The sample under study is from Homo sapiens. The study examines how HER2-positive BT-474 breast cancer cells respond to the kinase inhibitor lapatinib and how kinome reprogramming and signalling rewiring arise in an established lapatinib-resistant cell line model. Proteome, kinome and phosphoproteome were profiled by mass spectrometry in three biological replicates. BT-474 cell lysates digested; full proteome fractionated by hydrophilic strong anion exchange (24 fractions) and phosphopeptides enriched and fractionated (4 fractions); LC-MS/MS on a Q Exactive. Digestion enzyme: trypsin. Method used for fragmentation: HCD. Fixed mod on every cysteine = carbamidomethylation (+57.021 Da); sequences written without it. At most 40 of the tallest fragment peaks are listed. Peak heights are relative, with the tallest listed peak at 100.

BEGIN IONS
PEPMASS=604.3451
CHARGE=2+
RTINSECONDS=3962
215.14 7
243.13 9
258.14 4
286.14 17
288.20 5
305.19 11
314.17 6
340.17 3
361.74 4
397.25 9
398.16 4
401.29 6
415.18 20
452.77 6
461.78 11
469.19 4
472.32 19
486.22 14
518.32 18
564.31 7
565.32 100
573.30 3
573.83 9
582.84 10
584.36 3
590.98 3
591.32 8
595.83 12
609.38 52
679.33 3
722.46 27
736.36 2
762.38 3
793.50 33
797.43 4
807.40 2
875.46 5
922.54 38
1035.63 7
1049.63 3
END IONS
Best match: (+43.01)-EIEAIHAILR
Certainty: 99%
Other contenders: none close
Modifications: carbamylation on the N-terminus | Backbone bonds with an ion: 8 of 9 | Protein match: Thyroid receptor-interacting protein 11 (TRIP11, Q15643) | Location: 56-65 | Species: Homo sapiens | Order taken from the database: L9-R10
Peak labels: 215.14 = internal-IE-CO; 243.13 = internal-IE; 258.14 = a2; 286.14 = b2; 288.20 = y2; 305.19 = y5++; 314.17 = internal-IEA; 361.74 = y6++; 397.25 = y7++; 401.29 = y3; 415.18 = b3; 452.77 = y8-H2O++; 461.78 = y8++; 472.32 = y4; 486.22 = b4; 518.32 = y9++; 595.83 = p-NH3++; 609.38 = y5; 722.46 = y6; 736.36 = b6; 793.50 = y7; 807.40 = b7; 922.54 = y8; 1035.63 = y9